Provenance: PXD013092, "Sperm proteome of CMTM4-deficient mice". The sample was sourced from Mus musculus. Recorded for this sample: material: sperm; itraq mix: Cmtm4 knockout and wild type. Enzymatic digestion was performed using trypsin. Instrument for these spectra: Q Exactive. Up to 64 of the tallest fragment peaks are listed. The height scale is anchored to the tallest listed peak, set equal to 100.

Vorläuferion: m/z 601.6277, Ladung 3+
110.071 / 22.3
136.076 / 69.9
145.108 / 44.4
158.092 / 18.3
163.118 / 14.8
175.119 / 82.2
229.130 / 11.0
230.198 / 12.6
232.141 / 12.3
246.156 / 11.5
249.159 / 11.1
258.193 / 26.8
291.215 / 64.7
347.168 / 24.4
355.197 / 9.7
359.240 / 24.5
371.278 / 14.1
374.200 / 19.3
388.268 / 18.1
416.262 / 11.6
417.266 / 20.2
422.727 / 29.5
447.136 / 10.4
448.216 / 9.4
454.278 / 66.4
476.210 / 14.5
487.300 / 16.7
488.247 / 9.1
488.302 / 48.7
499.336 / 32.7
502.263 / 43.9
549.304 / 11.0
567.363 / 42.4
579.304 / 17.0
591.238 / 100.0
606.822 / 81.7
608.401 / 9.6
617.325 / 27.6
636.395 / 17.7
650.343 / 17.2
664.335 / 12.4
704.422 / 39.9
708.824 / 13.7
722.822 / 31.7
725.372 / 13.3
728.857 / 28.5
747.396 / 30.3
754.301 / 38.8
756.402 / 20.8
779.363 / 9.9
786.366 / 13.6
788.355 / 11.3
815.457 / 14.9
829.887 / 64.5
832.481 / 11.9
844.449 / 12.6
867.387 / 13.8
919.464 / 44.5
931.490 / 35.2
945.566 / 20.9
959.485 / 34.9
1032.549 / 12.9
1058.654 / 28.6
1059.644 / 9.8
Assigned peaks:
- 175.119: y_1
- 246.156: y_2
- 359.240: y_3
- 617.325: y_5
- 606.822: y_9++
- 664.335: y_10++
- 728.857: y_11++
- 786.366: y_12++
- 232.141: b_1
- 347.168: b_2
- 476.210: b_3
- 591.238: b_4
- 754.301: b_5
- 867.387: b_6
- 722.822: b_10++
- 779.363: b_11++
- 158.092: y_1-NH3
- 229.130: y_2-NH3
- 756.402: y_6-NH3
- 919.464: y_7-NH3
- 1032.549: y_8-NH3
- 448.216: a_3
- 136.076: Imm-Y
- 145.108: tag ion
Candidate: (itraq4)-SDEDYLYREELAR (prob. 0.99)
PTMs: an iTRAQ 4-plex tag on the N-terminus; Monoisotopic mass: 1801.8604 Da; Precursor mass error: +0.5 ppm; Bond coverage: 10 of 12; Protein match: NADPH--cytochrome P450 reductase (Por, P37040); Protein's organism: Mus musculus; Measured neutral mass: 1801.861 Da; Order taken from the database: Y7-R8